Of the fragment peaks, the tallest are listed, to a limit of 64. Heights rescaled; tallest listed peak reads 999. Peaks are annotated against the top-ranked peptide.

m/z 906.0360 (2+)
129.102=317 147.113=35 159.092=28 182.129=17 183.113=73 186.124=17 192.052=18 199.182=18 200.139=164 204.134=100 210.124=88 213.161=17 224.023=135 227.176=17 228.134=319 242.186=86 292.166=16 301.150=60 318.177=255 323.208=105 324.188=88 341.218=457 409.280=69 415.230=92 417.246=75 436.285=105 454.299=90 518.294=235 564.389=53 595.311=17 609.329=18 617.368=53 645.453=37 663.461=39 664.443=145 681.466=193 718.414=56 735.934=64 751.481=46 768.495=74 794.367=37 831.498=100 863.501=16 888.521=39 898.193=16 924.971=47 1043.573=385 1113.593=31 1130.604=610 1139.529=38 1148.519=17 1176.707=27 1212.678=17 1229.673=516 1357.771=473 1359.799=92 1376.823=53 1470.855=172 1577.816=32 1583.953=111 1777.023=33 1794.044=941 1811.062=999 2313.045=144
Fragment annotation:
147.113: y1 +K
204.134: y2 +G
318.177: y3 +N
417.246: y4 +V
518.294: y5 +T
617.368: y6 +V
718.414: y7 +T
831.498: y8 +L
1043.573: y10 +PD
1130.604: y11 +S
1229.673: y12 +V
1357.771: y13 +K
1470.855: y14 +I
735.934: y14^2+
228.134: b2 +QV
341.218: b3 +I
454.299: b4 +I
681.466: b6 +KV
768.495: b7 +S
129.102: y1-18
186.124: y2-18
301.150: y3-17
210.124: b2-18
323.208: b3-18
324.188: b3-17
564.389: b5-18
663.461: b6-18
664.443: b6-17
1176.707: b11-18
1376.823: b13-18
200.139: a2
1811.062: prec
199.182: internal-II-28
213.161: internal-VI
227.176: internal-II
242.186: internal-IK
Sequences that fit:
#1 QVIIKVSPDLTVTVNGK	near certain, 99%
Modified residues: none; Chemical formula: C81H143N21O25; Cleavages seen: 14 of 16; From protein: Vitellogenin (NEMVEDRAFT_v1g205229, A7S177); Taxon: Nematostella vectensis; Neutral mass: 1810.057 Da; Order taken from the database: Q1-V2, P8-D9

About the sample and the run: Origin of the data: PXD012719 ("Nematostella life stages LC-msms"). Taxon: Nematostella vectensis. The proteins underwent trypsin digestion. Acquisition instrument: Q Exactive. Peaks come from MaxQuant's processed lists, in which most multiply charged fragments are given as 1+.